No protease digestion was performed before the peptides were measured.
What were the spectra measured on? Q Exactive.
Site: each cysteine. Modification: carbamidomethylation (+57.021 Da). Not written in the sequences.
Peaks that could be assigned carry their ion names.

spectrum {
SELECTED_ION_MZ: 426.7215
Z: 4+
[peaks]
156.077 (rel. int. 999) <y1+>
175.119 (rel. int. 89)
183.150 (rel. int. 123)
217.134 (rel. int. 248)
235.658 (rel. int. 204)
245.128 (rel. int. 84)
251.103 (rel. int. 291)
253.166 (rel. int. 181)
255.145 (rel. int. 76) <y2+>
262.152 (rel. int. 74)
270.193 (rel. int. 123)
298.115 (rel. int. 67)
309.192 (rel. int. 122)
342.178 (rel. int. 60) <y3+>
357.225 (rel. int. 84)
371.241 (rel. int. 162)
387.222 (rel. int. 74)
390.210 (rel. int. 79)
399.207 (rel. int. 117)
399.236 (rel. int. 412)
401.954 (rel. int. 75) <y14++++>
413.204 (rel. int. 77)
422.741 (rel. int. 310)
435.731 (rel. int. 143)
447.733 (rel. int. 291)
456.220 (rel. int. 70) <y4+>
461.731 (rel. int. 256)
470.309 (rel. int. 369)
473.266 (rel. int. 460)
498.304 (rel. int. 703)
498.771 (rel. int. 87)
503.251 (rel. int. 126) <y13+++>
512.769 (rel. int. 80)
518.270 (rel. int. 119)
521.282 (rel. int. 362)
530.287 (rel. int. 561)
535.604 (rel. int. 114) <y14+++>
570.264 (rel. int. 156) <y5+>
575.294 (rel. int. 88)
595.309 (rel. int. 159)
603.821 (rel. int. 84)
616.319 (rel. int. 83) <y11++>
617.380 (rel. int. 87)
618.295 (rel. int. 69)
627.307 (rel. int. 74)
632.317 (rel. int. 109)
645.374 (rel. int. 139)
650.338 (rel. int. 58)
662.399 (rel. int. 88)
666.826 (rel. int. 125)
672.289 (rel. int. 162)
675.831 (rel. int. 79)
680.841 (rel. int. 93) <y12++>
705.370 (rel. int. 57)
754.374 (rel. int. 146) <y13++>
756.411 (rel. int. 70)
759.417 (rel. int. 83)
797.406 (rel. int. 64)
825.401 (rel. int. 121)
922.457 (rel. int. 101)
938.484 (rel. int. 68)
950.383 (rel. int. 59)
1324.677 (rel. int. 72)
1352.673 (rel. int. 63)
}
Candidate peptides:
- VPFETRGPHINNSVH [0.99]
PTMs: none
Matched intensity: 19%
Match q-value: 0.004
From protein: Phosphatidylinositol-3,5-bisphosphate 3-phosphatase MTMR3 (Mtmr3, Q8K296)
Protein positions: 831-845
Organism: Mus musculus
Measured neutral mass: 1702.857 Da